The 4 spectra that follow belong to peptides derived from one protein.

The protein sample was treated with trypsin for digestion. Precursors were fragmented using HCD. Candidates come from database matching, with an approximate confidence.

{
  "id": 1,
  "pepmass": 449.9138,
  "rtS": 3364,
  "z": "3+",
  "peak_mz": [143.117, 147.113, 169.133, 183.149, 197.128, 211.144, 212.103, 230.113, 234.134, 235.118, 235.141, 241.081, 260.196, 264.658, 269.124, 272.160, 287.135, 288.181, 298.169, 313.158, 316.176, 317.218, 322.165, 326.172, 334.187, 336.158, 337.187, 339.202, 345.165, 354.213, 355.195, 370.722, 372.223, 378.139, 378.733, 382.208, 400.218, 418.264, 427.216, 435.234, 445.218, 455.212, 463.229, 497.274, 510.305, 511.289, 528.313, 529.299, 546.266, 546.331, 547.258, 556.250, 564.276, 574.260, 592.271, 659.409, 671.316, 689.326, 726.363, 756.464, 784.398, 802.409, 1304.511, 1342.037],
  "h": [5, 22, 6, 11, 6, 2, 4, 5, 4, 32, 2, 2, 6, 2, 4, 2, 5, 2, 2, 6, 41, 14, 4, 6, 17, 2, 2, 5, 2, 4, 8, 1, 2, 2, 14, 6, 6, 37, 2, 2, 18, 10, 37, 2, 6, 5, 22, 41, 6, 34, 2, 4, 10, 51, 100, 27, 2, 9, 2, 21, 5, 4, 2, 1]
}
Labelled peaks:
| m/z | ion |
|---|---|
| 147.113 | y1 |
| 169.133 | PV-CO internal |
| 183.149 | PL-CO internal |
| 197.128 | PV internal |
| 211.144 | PL internal |
| 212.103 | QT-H2O internal |
| 230.113 | QT internal |
| 235.118 | b2 |
| 260.196 | y2 |
| 264.658 | y5-H2O(2+) |
| 269.124 | QTG-H2O internal |
| 272.160 | TGI internal |
| 287.135 | QTG internal |
| 316.176 | b3-H2O |
| 317.218 | y3 |
| 326.172 | PVE internal |
| 334.187 | b3 |
| 336.158 | b6-H2O(2+) |
| 339.202 | PLQ internal |
| 345.165 | b6(2+) |
| 378.733 | y7(2+) |
| 400.218 | LQTG internal |
| 418.264 | y4 |
| 435.234 | a4 |
| 445.218 | b4-H2O |
| 455.212 | PVEE internal |
| 463.229 | b4 |
| 497.274 | PLQTG internal |
| 528.313 | y5-H2O |
| 529.299 | y5-NH3 |
| 564.276 | a5 |
| 574.260 | b5-H2O |
| 592.271 | b5 |
| 659.409 | y6 |
| 671.316 | b6-H2O |
| 689.326 | b6 |
| 756.464 | y7 |
| 784.398 | b7-H2O |
| 802.409 | b7 |
Assignment: HPVEEPLQTGIK (confidence 99%)

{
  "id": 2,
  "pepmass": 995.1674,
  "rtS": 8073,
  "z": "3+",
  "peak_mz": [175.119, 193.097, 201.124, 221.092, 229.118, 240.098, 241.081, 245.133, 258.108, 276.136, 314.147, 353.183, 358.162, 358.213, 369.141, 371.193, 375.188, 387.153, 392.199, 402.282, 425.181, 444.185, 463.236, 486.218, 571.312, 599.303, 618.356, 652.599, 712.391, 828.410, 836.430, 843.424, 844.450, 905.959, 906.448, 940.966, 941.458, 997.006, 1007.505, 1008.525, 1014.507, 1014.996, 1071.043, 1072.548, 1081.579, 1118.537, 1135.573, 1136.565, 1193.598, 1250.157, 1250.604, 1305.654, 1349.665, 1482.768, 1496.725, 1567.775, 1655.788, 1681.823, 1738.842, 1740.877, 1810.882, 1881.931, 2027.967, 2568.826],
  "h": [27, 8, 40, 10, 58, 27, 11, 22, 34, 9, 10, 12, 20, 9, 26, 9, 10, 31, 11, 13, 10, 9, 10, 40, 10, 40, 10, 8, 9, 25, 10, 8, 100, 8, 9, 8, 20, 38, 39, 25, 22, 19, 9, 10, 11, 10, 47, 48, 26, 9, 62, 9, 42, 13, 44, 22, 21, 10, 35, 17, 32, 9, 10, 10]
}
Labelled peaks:
| m/z | ion |
|---|---|
| 175.119 | y1 |
| 201.124 | a2 |
| 229.118 | b2 |
| 240.098 | EQ-H2O internal |
| 245.133 | IM internal |
| 258.108 | EQ internal |
| 314.147 | AAGN internal |
| 353.183 | EQI-H2O internal |
| 358.162 | b3 |
| 369.141 | EEQ-H2O internal |
| 371.193 | EQI internal |
| 387.153 | EEQ internal |
| 392.199 | MIF internal |
| 402.282 | y3 |
| 463.236 | MIFA internal |
| 486.218 | b4 |
| 571.312 | a5 |
| 599.303 | b5 |
| 618.356 | y5 |
| 712.391 | b6 |
| 843.424 | b7 |
| 844.450 | y7 |
| 940.966 | y17(2+) |
| 1007.505 | y8 |
| 1014.507 | y18(2+) |
| 1071.043 | y19(2+) |
| 1118.537 | y9-NH3 |
| 1135.573 | y9 |
| 1136.565 | y20(2+) |
| 1250.604 | y10 |
| 1349.665 | y11 |
| 1496.725 | y12 |
| 1567.775 | y13 |
| 1681.823 | y14 |
| 1738.842 | y15 |
| 2027.967 | y18 |
Assignment: VEEQIIMIFAAGNAFVDQYPETDVKR (confidence 99%)

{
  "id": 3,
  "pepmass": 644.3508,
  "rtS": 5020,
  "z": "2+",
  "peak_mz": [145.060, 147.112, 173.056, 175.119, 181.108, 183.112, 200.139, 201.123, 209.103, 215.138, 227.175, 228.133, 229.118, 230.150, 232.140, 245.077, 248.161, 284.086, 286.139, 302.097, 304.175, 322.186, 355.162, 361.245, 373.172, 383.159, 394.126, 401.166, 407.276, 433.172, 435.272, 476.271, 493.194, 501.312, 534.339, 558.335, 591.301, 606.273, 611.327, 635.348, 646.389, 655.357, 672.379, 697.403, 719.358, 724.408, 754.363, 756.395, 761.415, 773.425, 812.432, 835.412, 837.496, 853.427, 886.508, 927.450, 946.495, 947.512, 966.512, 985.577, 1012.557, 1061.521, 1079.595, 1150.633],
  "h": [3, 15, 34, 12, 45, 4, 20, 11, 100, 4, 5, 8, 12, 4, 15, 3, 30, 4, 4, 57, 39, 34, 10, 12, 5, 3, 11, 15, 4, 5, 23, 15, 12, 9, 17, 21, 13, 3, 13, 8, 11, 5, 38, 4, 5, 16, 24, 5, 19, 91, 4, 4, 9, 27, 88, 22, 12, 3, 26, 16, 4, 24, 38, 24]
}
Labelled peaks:
| m/z | ion |
|---|---|
| 147.112 | y1 |
| 181.108 | a2 |
| 201.123 | DL-CO internal |
| 209.103 | b2 |
| 215.138 | LT internal |
| 227.175 | LI internal |
| 229.118 | DL internal |
| 230.150 | y2-H2O |
| 248.161 | y2 |
| 304.175 | b3-H2O |
| 322.186 | b3 |
| 361.245 | y3 |
| 394.126 | YDD internal |
| 407.276 | a4 |
| 435.272 | b4 |
| 476.271 | y4 |
| 493.194 | VYDD internal |
| 534.339 | b5 |
| 591.301 | y5 |
| 635.348 | prec-H2O(2+) |
| 697.403 | b6 |
| 754.363 | y6 |
| 812.432 | b7 |
| 835.412 | y7-H2O |
| 853.427 | y7 |
| 927.450 | b8 |
| 966.512 | y8 |
| 1079.595 | y9 |
| 1150.633 | y10 |
Assignment: HALIVYDDLTK (confidence 99%)

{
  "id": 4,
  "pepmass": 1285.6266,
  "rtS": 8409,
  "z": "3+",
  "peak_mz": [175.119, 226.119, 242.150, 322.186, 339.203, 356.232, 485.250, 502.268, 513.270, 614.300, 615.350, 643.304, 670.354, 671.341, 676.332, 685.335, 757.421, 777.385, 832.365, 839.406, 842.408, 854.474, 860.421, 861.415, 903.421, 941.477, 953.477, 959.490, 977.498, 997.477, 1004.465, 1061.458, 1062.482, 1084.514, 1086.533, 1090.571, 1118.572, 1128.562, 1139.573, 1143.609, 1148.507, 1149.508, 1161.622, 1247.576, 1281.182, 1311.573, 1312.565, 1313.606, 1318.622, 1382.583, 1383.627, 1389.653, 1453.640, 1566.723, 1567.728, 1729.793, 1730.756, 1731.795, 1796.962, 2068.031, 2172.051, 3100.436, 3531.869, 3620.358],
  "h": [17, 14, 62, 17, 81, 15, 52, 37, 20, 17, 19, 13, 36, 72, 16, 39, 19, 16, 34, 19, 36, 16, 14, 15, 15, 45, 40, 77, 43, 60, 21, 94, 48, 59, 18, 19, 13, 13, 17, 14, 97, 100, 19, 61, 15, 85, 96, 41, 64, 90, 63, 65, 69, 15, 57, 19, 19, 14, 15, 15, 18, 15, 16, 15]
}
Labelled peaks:
| m/z | ion |
|---|---|
| 175.119 | y1 |
| 242.150 | GAL internal |
| 322.186 | y2 |
| 339.203 | PLQ internal |
| 485.250 | y3 |
| 502.268 | PLQY internal |
| 513.270 | b6 |
| 614.300 | y4 |
| 615.350 | PLQYL internal |
| 670.354 | PAPLQY internal |
| 676.332 | b7 |
| 685.335 | y5 |
| 777.385 | b8 |
| 832.365 | y6 |
| 839.406 | y7-CH4SO |
| 860.421 | b9-H2O |
| 903.421 | y7 |
| 959.490 | b10-H2O |
| 977.498 | b10 |
| 997.477 | y9-CH4SO |
| 1004.465 | y8 |
| 1061.458 | y9 |
| 1084.514 | y10-CH4SO |
| 1090.571 | b11 |
| 1143.609 | b12-H2O |
| 1148.507 | y10 |
| 1149.508 | y10 isotope |
| 1161.622 | b12 |
| 1247.576 | y11-CH4SO |
| 1311.573 | y11 |
| 1312.565 | y11 isotope |
| 1382.583 | y12 |
| 1389.653 | y13-CH4SO |
| 1453.640 | y13 |
| 1566.723 | y14 |
| 1729.793 | y15 |
Assignment: AAGALEYTTVIAANASDPAPLQYLAAYSGTAM[+15.9949]AEYFR (confidence 99%)

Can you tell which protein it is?
ATP synthase subunit alpha (atpA, Q6MGM5, Bdellovibrio bacteriovorus).

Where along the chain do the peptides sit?
HPVEEPLQTGIK (142-153), AAGALEYTTVIAANASDPAPLQYLAAYSGTAMAEYFR (216-252), HALIVYDDLTK (257-267), VEEQIIMIFAAGNAFVDQYPETDVKR (432-457).

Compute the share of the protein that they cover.
17% coverage, from 86 of 507 residues.